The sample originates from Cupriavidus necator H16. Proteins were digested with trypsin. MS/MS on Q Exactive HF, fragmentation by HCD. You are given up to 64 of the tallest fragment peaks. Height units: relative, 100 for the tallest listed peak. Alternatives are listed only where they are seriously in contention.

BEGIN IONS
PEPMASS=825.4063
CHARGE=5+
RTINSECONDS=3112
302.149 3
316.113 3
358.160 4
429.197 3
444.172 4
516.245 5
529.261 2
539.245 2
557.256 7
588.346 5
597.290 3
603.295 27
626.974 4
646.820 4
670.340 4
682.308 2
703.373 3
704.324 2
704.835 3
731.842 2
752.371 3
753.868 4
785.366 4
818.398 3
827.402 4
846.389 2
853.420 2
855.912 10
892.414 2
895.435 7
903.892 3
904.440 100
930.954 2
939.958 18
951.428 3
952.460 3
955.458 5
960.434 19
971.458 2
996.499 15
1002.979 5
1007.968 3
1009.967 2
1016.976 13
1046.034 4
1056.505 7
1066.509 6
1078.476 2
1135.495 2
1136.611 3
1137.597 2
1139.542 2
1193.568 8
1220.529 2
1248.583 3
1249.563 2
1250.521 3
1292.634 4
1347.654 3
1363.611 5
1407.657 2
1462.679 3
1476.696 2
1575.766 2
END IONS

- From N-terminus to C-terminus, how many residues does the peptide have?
  Length: 40 residues.

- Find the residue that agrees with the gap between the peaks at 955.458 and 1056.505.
  Observed difference: 101.047. Matching residue: threonine (T). Residue mass: 101.048.

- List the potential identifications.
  {"IDEAGAIDPDAASHVVEGDGLVLAPGFVDVHTHDDTNVVR": 0.99}

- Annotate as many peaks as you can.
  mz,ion
302.149,internal PGF
316.113,internal DEA
358.160,b3
429.197,b4
516.245,internal PGFVD
529.261,a6
539.245,b6-H2O
557.256,b6
588.346,y5
597.290,y10(2+)
603.295,y16(3+)
626.974,y17(3+)
646.820,y11(2+)
670.340,b7
682.308,b14(2+)
703.373,y6
731.842,b15(2+)
753.868,y13(2+)
785.366,b8
818.398,y7
827.402,y14(2+)
855.912,y15(2+)
895.435,y16-H2O(2+)
904.440,y16(2+)
930.954,y17-H2O(2+)
939.958,y17(2+)
951.428,b20-H2O(2+)
955.458,y8
960.434,b20(2+)
996.499,y18(2+)
1007.968,b21-H2O(2+)
1016.976,b21(2+)
1046.034,y19(2+)
1056.505,y9
1066.509,b22(2+)
1193.568,y10
1292.634,y11
1363.611,b14
1407.657,y12
1462.679,b15
1575.766,b32-H2O(2+)

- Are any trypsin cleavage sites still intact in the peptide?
  No missed sites.

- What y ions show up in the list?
  y5, y6, y7, y8, y9, y10, y11, y12, y13, y14, y15, y16, y17, y18 and y19.